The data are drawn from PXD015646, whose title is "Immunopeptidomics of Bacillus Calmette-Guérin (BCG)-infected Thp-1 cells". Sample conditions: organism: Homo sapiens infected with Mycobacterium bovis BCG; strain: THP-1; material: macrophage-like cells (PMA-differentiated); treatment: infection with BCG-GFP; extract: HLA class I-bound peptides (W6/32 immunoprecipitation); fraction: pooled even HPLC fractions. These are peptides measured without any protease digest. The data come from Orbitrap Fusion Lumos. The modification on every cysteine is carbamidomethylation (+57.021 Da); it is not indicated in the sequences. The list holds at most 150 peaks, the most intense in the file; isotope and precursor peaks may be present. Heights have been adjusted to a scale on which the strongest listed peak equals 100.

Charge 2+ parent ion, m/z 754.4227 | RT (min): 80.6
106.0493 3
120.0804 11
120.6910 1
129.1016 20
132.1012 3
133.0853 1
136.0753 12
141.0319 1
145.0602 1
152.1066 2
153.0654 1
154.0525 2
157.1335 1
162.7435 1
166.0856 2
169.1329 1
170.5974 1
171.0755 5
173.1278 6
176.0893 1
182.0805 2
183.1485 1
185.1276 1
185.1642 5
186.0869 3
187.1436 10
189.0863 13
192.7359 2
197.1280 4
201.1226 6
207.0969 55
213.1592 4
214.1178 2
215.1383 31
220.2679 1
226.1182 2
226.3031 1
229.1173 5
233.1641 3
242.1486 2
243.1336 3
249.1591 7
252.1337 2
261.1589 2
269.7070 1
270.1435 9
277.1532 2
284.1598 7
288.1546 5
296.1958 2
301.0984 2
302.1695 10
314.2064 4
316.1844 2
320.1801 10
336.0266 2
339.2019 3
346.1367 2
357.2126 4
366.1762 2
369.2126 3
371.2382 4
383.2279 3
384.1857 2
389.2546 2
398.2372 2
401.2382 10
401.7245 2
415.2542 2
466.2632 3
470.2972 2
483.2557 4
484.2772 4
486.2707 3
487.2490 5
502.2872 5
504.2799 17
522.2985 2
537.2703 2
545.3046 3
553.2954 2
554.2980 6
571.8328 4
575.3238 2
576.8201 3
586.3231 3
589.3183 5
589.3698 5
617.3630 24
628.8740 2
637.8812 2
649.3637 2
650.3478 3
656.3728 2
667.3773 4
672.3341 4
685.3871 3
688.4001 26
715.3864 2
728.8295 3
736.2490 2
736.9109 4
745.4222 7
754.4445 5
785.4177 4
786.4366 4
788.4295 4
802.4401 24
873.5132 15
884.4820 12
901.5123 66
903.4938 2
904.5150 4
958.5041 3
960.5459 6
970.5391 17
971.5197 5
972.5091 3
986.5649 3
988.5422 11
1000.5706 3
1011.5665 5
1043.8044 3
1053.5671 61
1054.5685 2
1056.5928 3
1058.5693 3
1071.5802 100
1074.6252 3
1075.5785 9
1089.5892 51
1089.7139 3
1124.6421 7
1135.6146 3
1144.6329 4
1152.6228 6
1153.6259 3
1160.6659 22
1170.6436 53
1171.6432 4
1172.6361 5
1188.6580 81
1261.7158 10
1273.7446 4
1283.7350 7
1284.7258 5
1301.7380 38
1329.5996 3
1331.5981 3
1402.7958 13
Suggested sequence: LDKFLANVSTVLTS - 0.99
Theoretical neutral mass: 1506.8294 Da; Error: +1.0 ppm; Bonds covered: 12 of 13; Protein: Hemoglobin subunit alpha (HBA, P01966); Location: 126-139; Observed mass: 1506.831 Da
Interpreted peaks: 1071.5802 is b10-18, 1188.6580 is b11, 901.5123 is b8, 207.0969 is y2, 1170.6436 is b11-18, 1089.5892 is b10, 1301.7380 is b12, 215.1383 is int LT, 688.4001 is b6, 802.4401 is b7, 617.3630 is b5, 1160.6659 is a11, 970.5391 is b9-18, 504.2799 is b4, 873.5132 is a8, 189.0863 is y2-18, 1402.7958 is b13, 884.4820 is b8-17, 120.0804 is F immonium, 988.5422 is b9, 1261.7158 is y12-18, 320.1801 is y3, 187.1436 is int LT-28, 401.2382 is y4-18, 302.1695 is y3-18, 270.1435 is int VST-18, 1283.7350 is b12-18, 201.1226 is a2, 960.5459 is a9, 487.2490 is b4-17, 971.5197 is b9-17, 288.1546 is int VST, 589.3698 is a5, 229.1173 is b2, 502.2872 is y5-18, 589.3183 is y6-18, 185.1642 is int VL-28, 213.1592 is int VL, 357.2126 is b3, 314.2064 is int TVL, 1171.6432 is b11-18+i, 1273.7446 is a12, 197.1280 is int LT-18, 785.4177 is b7-17, 186.0869 is int AN, 339.2019 is b3-18, 586.3231 is b11-17(2+), 233.1641 is int FL-28, 106.0493 is y1, 486.2707 is b4-18, 415.2542 is int TVLT, 389.2546 is int KFL, 398.2372 is int LANV, 401.7245 is b7(2+), 261.1589 is int FL, 214.1178 is int NV, 296.1958 is int TVL-18, 185.1276 is int LA, 157.1335 is int LA-28